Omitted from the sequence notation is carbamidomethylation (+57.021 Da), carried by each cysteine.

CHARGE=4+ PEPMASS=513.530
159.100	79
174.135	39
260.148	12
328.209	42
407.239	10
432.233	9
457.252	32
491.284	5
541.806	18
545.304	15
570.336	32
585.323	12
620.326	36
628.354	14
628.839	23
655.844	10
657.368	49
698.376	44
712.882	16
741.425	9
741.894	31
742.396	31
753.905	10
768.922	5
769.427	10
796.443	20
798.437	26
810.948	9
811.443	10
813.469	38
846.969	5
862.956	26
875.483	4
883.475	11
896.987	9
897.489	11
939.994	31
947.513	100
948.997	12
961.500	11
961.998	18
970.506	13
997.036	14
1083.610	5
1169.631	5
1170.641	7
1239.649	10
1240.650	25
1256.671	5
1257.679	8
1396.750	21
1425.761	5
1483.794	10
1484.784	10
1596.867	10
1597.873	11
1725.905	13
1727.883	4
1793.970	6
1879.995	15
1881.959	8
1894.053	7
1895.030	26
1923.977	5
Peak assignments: y(5) 545.304, y(7) +PV 741.425, z(1) +R 159.100, z(2) +T 260.148, z(4) +AT 432.233, z(6) +VP 628.354, z(8) +AP 796.443, z(9) +S 883.475, z(10) +S 970.506, z(13) +APT 1239.649, z(13)^2 620.326, z(14)^2 +R 698.376, z(15)^2 +S 741.894, z(16)^2 +L 798.437, z(17)^2 +E 862.956, z(19)^2 +GP 939.994, c(1) +R 174.135, c(3) +GP 328.209, c(4) +E 457.252, c(5) +L 570.336, c(6) +S 657.368, c(7) +R 813.469, c(7)^2 407.239, c(9)^2 +AP 491.284, c(10)^2 +T 541.806, c(11) +S 1169.631, c(11)^2 585.323, c(12) +S 1256.671, c(12)^2 628.839, c(14)^2 +AP 712.882, c(16)^2 +VP 810.948, c(18)^2 +AT 896.987, c(19)^2 +T 947.513, z(13)+H 1240.650, z(14)+H 1396.750, z(15)+H 1483.794, z(16)+H 1596.867, z(17)+H 1725.905, z(19)+H 1879.995, z(15)^2 13C 742.396, c(16)^2 13C 811.443, c(18)^2 13C 897.489, z(16)+H 13C 1597.873
Sequences that fit:
1. RGPELSRAPTSSAPVPATTR	0.99
Mods: none
Share of listed intensity explained: 84%
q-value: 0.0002
Protein: Dendrin (Ddn, Q80TS7)
Location: 244-263
Observed mass: 2050.091 Da
Stretches of unproven order: G2-P3, A8-P9, A13-P14, V15-P16, A17-T18

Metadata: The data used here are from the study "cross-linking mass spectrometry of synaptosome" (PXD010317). Sample from Mus musculus. The sample: run type: fraction series; strain: C57BL/6; material: hippocampus; extract: synaptosome fraction; treatment: DSSO cross-linking; fraction: SCX fraction 19. Enzymatic digestion was performed using trypsin. Instrument: LTQ Orbitrap Elite (fragmentation by ETD).